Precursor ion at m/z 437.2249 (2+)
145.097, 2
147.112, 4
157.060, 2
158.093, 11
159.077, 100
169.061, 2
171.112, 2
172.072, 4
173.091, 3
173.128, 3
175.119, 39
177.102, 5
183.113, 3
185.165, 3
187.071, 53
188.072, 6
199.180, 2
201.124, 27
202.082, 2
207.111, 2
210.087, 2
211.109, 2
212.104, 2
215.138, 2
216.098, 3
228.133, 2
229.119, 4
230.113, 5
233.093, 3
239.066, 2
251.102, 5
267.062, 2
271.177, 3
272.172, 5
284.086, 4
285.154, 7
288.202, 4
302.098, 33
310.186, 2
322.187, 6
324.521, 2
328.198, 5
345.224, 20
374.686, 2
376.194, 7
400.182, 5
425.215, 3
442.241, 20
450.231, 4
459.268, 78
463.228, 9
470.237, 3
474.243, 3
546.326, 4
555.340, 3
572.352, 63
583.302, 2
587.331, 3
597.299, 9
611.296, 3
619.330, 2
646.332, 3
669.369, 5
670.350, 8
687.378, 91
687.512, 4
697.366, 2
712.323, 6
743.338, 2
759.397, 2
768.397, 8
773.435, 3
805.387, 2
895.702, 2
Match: DADINGLR, probability 99%
PTMs: none | Calculated mass: 872.4352 Da | Precursor error: +0.1 ppm | Protein: Keratin, type I cytoskeletal 9 (KRT9, P35527) | Position in protein: 254-261 | Precursor neutral mass: 872.435 Da | Specificity: one end was not made by the enzyme | Residues whose order the peaks leave open: D1-A2
Identified fragments: 175.12 is y1 | 288.20 is y2 | 345.22 is y3 | 459.27 is y4 | 572.35 is y5 | 687.38 is y6 | 187.07 is b2 | 302.10 is b3 | 158.09 is y1-NH3 | 271.18 is y2-NH3 | 328.20 is y3-NH3 | 442.24 is y4-NH3 | 669.37 is y6-H2O | 670.35 is y6-NH3 | 169.06 is b2-H2O | 284.09 is b3-H2O | 159.08 is a2 | 171.11 is int(GL) | 172.07 is int(NG) | 201.12 is int(DI-CO) | 228.13 is int(IN) | 229.12 is int(DI) | 285.15 is int(ING) | 400.18 is int(DING)

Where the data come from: Sample source (organism): Homo sapiens. Sample details: material: cells; extract: streptavidin pull-down of biotinylated proteins. The proteins were cleaved with trypsin. Spectra were acquired on Q Exactive HF. The peak lists were processed by MaxQuant, which moves fragments of known charge to their 1+ m/z.